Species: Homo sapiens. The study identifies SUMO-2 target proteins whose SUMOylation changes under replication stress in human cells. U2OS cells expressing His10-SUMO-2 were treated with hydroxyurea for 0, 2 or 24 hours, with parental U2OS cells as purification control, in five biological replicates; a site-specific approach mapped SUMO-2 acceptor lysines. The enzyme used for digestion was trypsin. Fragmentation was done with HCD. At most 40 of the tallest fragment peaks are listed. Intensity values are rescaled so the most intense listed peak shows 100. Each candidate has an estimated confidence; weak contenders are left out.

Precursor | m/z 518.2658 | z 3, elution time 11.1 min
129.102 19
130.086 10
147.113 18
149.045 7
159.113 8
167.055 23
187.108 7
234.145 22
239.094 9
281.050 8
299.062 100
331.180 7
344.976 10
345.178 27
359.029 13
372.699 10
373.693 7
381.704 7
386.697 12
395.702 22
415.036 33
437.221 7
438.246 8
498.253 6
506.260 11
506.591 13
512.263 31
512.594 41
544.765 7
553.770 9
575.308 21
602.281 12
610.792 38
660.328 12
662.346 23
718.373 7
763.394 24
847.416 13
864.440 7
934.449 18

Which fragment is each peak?
129.102: y1-H2O+
130.086: y1-NH3+
147.113: y1+
159.113: internal VS-CO
187.108: internal VS
234.145: y2+
345.178: b6++
386.697: b7-H2O++
395.702: b7++
437.221: b8-H2O++
438.246: b4+
512.263: parent-H2O+++
512.594: parent-NH3+++
544.765: b10-H2O++
553.770: b10++
575.308: b5+
602.281: b11-NH3++
610.792: b11++
660.328: b12++
662.346: y6+
763.394: y7+
847.416: y8-NH3+
864.440: y8+

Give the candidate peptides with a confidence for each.
1. (-17.03)-QGLRHNTTSQNVSK 0.99

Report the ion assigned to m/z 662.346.
m/z 662.346 = y6+; the last 6 residues (SQNVSK), charge 1+.